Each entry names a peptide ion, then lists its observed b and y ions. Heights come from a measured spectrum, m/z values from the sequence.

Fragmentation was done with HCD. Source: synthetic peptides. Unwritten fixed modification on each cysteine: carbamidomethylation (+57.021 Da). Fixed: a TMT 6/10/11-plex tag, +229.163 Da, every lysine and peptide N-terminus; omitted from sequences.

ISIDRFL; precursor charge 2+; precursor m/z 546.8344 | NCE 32
132.102 120 = y1, 279.170 220 = y2, 343.254 340 = b1
407.753 999 = b5 2+, 430.286 150 = b2, 435.271 749 = y3
481.287 210 = b6 2+, 543.370 260 = b3, 550.298 40 = y4
658.397 629 = b4, 663.382 40 = y5, 750.414 360 = y6

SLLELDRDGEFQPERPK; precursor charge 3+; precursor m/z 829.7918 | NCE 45
317.202 569 = b1, 376.276 759 = y1, 428.266 30 = y5 2+
430.286 420 = b2, 473.328 999 = y2, 543.370 330 = b3
565.830 30 = y7 2+, 586.330 50 = b8 2+, 629.430 100 = y3
658.862 70 = y9 2+, 672.413 470 = b4, 679.362 60 = b10 2+
752.896 30 = b11 2+, 758.472 40 = y4, 785.497 100 = b5
794.426 80 = y11 2+, 816.925 40 = b12 2+, 855.525 190 = y5
900.524 220 = b6, 983.584 40 = y6, 1130.652 110 = y7
1171.652 50 = b8, 1316.716 140 = y9, 1357.716 40 = b10
1431.743 50 = y10

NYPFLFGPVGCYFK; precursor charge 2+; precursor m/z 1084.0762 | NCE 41
344.213 999 = b1, 376.276 280 = y1, 507.276 529 = b2
523.344 170 = y2, 604.329 100 = b3, 686.407 110 = y3
751.398 240 = b4, 846.438 60 = y4, 864.482 130 = b5
903.460 150 = y5, 1002.528 20 = y6, 1011.550 30 = b6
1068.572 40 = b7, 1099.581 60 = y7, 1156.602 90 = y8
1303.671 30 = y9

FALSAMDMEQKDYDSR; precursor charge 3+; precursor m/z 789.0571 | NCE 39
175.119 150 = y1, 262.151 999 = y2, 377.178 20 = y3
377.239 200 = b1, 448.276 230 = b2, 540.241 180 = y4
561.360 160 = b3, 570.796 50 = y7 2+, 635.317 10 = y8 2+
648.392 110 = b4, 655.268 40 = y5, 700.838 130 = y9 2+
719.429 110 = b5, 850.469 30 = b6, 855.952 10 = b11 2+
859.390 10 = y12 2+, 902.906 20 = y13 2+, 913.465 60 = b12 2+
959.448 20 = y14 2+, 965.496 140 = b7, 994.966 30 = y15 2+
1012.526 20 = y6, 1052.510 70 = b14 2+, 1096.026 20 = b15 2+
1096.537 40 = b8, 1225.579 20 = b9

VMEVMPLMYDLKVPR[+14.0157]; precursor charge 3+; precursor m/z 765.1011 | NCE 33
189.135 110 = y1, 286.187 180 = y2, 329.239 300 = b1
371.760 40 = y4 2+, 385.256 60 = y3, 428.303 999 = y5 2+
460.279 110 = b2, 485.816 70 = y6 2+, 567.348 90 = y7 2+
589.322 200 = b3, 632.868 70 = y8 2+, 688.390 380 = b4
737.936 340 = y10 2+, 742.514 70 = y4, 803.457 190 = y11 2+
819.431 539 = b5, 852.991 140 = y12 2+, 855.598 80 = y5
917.512 130 = y13 2+, 955.024 170 = b12 2+, 970.625 70 = y6
983.032 340 = y14 2+, 1004.558 220 = b13 2+, 1029.567 110 = b7
1133.688 90 = y7, 1160.608 50 = b8, 1264.729 50 = y8
1438.698 120 = b10, 1474.865 130 = y10, 1605.906 20 = y11

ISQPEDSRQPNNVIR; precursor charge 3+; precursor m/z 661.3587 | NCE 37
175.119 310 = y1, 288.203 40 = y2, 343.254 130 = b1
356.709 30 = y6 2+, 387.271 20 = y3, 430.286 100 = b2
498.789 10 = y8 2+, 501.314 30 = y4, 542.305 999 = y9 2+
558.345 310 = b3, 571.804 70 = b8 2+, 599.818 70 = y10 2+
615.357 20 = y5, 635.833 50 = b9 2+, 712.410 270 = y6
712.866 60 = y12 2+, 741.381 60 = b11 2+, 776.895 20 = y13 2+
784.440 80 = b5, 798.402 220 = b12 2+, 820.411 80 = y14 2+
840.469 120 = y7, 847.937 80 = b13 2+, 899.467 350 = b6
904.479 70 = b14 2+, 986.499 20 = b7, 1083.602 10 = y9

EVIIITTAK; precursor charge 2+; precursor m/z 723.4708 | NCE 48
359.213 999 = b1, 376.276 180 = y1, 447.313 120 = y2
458.281 729 = b2, 544.368 20 = y8 2+, 548.361 80 = y3
571.365 460 = b3, 649.408 80 = y4, 684.449 160 = b4
762.492 40 = y5, 797.533 30 = b5, 875.576 20 = y6

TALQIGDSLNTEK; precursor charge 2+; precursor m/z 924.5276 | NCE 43
331.218 729 = b1, 376.276 569 = y1, 402.255 999 = b2
505.318 200 = y2, 515.339 799 = b3, 606.366 170 = y3
643.398 829 = b4, 720.409 160 = y4, 756.482 110 = b5
813.503 50 = b6, 833.493 50 = y5, 920.525 130 = y6
928.530 260 = b7, 1015.562 70 = b8, 1092.573 130 = y8
1205.657 60 = y9

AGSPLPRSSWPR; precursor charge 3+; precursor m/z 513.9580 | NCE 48
175.119 240 = y1, 272.172 140 = y2, 301.207 80 = b1
358.229 180 = b2, 443.238 30 = y7 2+, 445.261 999 = b3
454.779 40 = b7 2+, 458.251 30 = y3, 541.811 30 = b9 2+
542.314 30 = b4, 545.283 40 = y4, 548.307 30 = y9 2+
620.333 20 = y11 2+, 632.315 100 = y5, 655.398 100 = b5

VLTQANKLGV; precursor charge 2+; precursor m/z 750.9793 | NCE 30
329.239 669 = b1, 442.323 470 = b2, 543.370 180 = b3
607.387 689 = b7 2+, 645.450 90 = y4, 663.929 999 = b8 2+
671.429 180 = b4, 692.440 420 = b9 2+, 759.493 190 = y5
830.530 190 = y6, 856.509 90 = b6, 958.588 130 = y7
1059.636 340 = y8, 1172.720 460 = y9